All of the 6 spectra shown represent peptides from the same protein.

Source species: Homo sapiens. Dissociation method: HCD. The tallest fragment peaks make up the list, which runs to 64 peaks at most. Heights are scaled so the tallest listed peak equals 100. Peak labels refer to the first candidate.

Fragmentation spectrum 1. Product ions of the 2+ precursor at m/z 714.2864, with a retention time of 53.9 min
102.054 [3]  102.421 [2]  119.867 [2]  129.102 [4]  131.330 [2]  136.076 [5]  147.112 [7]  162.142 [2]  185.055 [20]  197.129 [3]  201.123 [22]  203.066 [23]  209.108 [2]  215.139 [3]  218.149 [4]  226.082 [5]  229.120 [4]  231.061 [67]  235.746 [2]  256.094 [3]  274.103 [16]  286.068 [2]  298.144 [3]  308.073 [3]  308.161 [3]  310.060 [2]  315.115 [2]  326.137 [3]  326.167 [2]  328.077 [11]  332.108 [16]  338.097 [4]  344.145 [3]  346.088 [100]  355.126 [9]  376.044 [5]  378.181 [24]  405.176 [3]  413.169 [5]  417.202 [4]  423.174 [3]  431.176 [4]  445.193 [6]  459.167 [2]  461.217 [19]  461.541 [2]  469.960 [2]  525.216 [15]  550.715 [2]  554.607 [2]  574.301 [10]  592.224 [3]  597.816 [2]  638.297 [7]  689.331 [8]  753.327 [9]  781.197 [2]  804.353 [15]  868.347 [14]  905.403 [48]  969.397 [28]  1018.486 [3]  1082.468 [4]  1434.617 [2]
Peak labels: 147.112 y1; 218.149 y2; 378.181 y3; 525.216 y4; 638.297 y5; 753.327 y6; 868.347 y7; 969.397 y8; 1082.468 y9; 231.061 b2; 346.088 b3; 459.167 b4; 129.102 y1-18; 201.123 y2-17; 461.217 y4-64; 574.301 y5-64; 689.331 y6-64; 804.353 y7-64; 905.403 y8-64; 1018.486 y9-64; 328.077 b3-18; 203.066 a2; 431.176 a4; 197.129 int. IT-18; 215.139 int. IT; 229.120 int. DI; 308.073 int. M[+15.9949]C[+57.0215]; 332.108 int. TDD; 344.145 int. DDI; 445.193 int. DDIT
Top candidate: DDDITDDIM[+15.9949]C[+57.0215]AK
Estimated probability: 0.99
Could also be: none found

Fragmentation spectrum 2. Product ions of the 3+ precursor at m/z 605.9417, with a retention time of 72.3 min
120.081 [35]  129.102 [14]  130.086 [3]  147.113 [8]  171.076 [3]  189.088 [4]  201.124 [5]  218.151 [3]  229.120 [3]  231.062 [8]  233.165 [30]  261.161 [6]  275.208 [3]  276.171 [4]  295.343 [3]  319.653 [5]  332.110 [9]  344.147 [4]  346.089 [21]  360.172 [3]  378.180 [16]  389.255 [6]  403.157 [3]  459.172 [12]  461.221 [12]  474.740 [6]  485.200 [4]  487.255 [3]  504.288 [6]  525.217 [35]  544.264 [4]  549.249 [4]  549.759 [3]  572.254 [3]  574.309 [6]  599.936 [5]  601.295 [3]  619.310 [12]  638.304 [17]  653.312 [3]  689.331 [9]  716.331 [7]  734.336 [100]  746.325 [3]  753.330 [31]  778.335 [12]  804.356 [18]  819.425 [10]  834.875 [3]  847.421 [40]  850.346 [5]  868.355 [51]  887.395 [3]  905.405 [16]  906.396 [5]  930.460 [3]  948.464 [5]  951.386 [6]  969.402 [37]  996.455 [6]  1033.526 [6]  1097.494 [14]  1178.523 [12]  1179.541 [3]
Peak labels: 147.113 y1; 218.151 y2; 378.180 y3; 525.217 y4; 638.304 y5; 319.653 y5^2+; 753.330 y6; 868.355 y7; 969.402 y8; 276.171 b2; 389.255 b3; 619.310 b5; 734.336 b6; 847.421 b7; 948.464 b8; 474.740 b8^2+; 1178.523 b10; 129.102 y1-18; 130.086 y1-17; 201.124 y2-17; 360.172 y3-18; 461.221 y4-64; 689.331 y6-64; 804.356 y7-64; 850.346 y7-18; 905.405 y8-64; 951.386 y8-18; 487.255 b4-17; 601.295 b5-18; 716.331 b6-18; 930.460 b8-18; 819.425 a7; 599.936 precursor-18^3+; 229.120 int. LD; 231.062 int. DD; 233.165 int. FL-28; 261.161 int. FL; 332.110 int. TDD; 344.147 int. LDD; 346.089 int. DDD; 459.172 int. LDDD; 120.081 F immonium
Top candidate: KFLDDDITDDIM[+15.9949]C[+57.0215]AK
Estimated probability: 0.99
Could also be: none found

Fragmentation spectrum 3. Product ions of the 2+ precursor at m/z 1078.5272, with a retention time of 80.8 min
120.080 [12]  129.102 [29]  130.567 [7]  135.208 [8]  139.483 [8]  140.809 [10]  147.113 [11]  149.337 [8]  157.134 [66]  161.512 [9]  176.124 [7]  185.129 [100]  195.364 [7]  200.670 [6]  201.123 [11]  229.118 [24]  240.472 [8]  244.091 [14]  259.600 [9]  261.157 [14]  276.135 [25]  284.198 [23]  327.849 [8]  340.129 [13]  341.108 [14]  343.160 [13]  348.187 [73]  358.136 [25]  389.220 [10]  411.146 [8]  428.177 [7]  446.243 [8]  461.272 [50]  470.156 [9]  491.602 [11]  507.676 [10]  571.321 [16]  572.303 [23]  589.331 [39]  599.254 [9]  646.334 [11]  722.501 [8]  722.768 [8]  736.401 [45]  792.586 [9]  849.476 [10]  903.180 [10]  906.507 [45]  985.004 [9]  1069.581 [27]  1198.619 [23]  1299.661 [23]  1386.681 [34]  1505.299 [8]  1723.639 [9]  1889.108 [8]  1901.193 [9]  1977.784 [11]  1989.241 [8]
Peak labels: 147.113 y1; 261.157 y2; 348.187 y3; 461.272 y4; 589.331 y5; 736.401 y6; 849.476 y7; 906.507 y8; 1069.581 y9; 1198.619 y10; 1299.661 y11; 1386.681 y12; 185.129 b2; 284.198 b3; 129.102 y1-18; 571.321 y5-18; 572.303 y5-17; 157.134 a2; 201.123 int. IS; 229.118 int. VE; 244.091 int. EN; 276.135 int. FQ; 343.160 int. VEN; 358.136 int. ENN; 389.220 int. LFQ; 446.243 int. GLFQ; 120.080 F immonium
Top candidate: AIVENNESTEYGLFQISNK
Estimated probability: 0.99
Could also be: none found

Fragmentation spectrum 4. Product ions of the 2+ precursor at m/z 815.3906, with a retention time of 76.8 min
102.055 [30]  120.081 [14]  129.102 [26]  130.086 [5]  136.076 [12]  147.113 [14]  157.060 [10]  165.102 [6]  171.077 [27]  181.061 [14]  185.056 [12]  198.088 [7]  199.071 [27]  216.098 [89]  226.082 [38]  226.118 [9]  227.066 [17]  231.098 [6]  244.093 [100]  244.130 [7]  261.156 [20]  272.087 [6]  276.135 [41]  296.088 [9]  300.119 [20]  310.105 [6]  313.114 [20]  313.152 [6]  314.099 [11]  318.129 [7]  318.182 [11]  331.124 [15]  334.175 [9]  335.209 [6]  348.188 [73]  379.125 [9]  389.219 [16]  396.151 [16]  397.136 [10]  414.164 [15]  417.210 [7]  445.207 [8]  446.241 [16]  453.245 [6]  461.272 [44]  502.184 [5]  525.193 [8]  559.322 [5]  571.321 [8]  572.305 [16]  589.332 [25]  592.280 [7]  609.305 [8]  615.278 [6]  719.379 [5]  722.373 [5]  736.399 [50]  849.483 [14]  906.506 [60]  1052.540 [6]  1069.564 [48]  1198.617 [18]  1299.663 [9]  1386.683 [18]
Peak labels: 147.113 y1; 261.156 y2; 348.188 y3; 461.272 y4; 589.332 y5; 736.399 y6; 849.483 y7; 906.506 y8; 1069.564 y9; 1198.617 y10; 1299.663 y11; 1386.683 y12; 244.093 b2; 331.124 b3; 129.102 y1-18; 130.086 y1-17; 244.130 y2-17; 571.321 y5-18; 572.305 y5-17; 719.379 y6-17; 1052.540 y9-17; 226.082 b2-18; 227.066 b2-17; 313.114 b3-18; 314.099 b3-17; 414.164 b4-18; 216.098 a2; 231.098 int. TE; 276.135 int. FQ; 300.119 int. EST-18; 318.129 int. EST; 318.182 int. GLF; 334.175 int. YGL; 389.219 int. LFQ; 446.241 int. GLFQ; 102.055 E immonium; 120.081 F immonium; 136.076 Y immonium
Top candidate: NESTEYGLFQISNK
Estimated probability: 0.99
Could also be: none found

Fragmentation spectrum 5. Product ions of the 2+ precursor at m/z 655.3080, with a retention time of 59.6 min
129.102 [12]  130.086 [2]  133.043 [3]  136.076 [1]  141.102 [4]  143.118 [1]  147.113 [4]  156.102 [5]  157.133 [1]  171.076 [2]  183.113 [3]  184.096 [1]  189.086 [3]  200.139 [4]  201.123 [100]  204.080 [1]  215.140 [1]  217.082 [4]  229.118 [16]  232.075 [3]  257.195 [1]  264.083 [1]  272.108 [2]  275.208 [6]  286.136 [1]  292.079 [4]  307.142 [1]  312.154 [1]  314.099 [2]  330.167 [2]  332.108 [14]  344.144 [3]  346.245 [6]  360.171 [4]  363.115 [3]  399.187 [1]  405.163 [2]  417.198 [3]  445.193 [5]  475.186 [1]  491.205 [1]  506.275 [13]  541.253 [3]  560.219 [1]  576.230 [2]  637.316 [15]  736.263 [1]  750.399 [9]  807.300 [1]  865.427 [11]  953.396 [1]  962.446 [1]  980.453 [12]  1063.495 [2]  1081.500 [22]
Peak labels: 147.113 y1; 275.208 y2; 346.245 y3; 506.275 y4; 637.316 y5; 750.399 y6; 865.427 y7; 980.453 y8; 1081.500 y9; 541.253 y9^2+; 229.118 b2; 330.167 b3; 445.193 b4; 560.219 b5; 129.102 y1-18; 130.086 y1-17; 257.195 y2-18; 962.446 y8-18; 1063.495 y9-18; 312.154 b3-18; 201.123 a2; 417.198 a4; 189.086 int. TD-28; 200.139 int. AK; 204.080 int. C[+57.0215]A-28; 215.140 int. IT; 217.082 int. TD; 232.075 int. C[+57.0215]A; 264.083 int. MC[+57.0215]-28; 292.079 int. MC[+57.0215]; 314.099 int. TDD-18; 332.108 int. TDD; 344.144 int. DDI; 360.171 int. C[+57.0215]AK; 363.115 int. MC[+57.0215]A; 405.163 int. IMC[+57.0215]; 475.186 int. DDIM; 133.043 C(cam) immonium
Top candidate: DITDDIMC[+57.0215]AKK
Estimated probability: 0.99
Could also be: none found

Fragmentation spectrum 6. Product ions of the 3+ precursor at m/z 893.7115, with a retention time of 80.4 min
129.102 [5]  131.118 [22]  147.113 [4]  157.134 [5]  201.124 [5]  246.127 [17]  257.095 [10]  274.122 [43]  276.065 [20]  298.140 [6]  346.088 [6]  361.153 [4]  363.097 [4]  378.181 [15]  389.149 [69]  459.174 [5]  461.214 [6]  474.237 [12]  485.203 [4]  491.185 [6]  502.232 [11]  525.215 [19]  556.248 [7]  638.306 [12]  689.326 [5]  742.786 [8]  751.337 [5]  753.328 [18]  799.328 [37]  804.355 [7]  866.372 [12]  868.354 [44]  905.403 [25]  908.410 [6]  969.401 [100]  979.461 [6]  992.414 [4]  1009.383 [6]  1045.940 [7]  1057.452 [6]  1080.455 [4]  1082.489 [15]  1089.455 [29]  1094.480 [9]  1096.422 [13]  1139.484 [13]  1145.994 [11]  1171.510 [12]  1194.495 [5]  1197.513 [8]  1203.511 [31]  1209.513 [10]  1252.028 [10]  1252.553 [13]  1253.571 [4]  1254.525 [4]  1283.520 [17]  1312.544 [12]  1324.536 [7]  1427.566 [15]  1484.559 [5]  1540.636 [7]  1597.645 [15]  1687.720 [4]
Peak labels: 147.113 y1; 378.181 y3; 525.215 y4; 638.306 y5; 753.328 y6; 868.354 y7; 969.401 y8; 485.203 y8^2+; 1082.489 y9; 1197.513 y10; 1312.544 y11; 1427.566 y12; 1687.720 y14; 908.410 y15^2+; 1045.940 y17^2+; 1089.455 y18^2+; 1145.994 y19^2+; 1203.511 y20^2+; 1283.520 y21^2+; 274.122 b2; 389.149 b3; 502.232 b4; 992.414 b8; 1139.484 b9; 1597.645 b13; 799.328 b13^2+; 129.102 y1-18; 201.124 y2-17; 461.214 y4-64; 689.326 y6-64; 804.355 y7-64; 905.403 y8-64; 1057.452 y18-64^2+; 1080.455 y18-18^2+; 1171.510 y20-64^2+; 1194.495 y20-18^2+; 246.127 a2; 361.153 a3; 474.237 a4; 276.065 int. C[+57.0215]D; 346.088 int. DDD; 363.097 int. SC[+57.0215]D; 459.174 int. LDDD
Top candidate: IC[+57.0215]DISC[+57.0215]DKFLDDDITDDIM[+15.9949]C[+57.0215]AK
Estimated probability: 0.99
Could also be: none found

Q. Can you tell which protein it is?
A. Alpha-lactalbumin (LALBA, P00709).

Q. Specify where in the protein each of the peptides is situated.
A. AIVENNESTEYGLFQISNK (59-77), NESTEYGLFQISNK (64-77), ICDISCDKFLDDDITDDIMCAK (91-112), KFLDDDITDDIMCAK (98-112), DDDITDDIMCAK (101-112), DITDDIMCAKK (103-113).

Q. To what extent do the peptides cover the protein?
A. That is 42 of 142 residues, so 30%.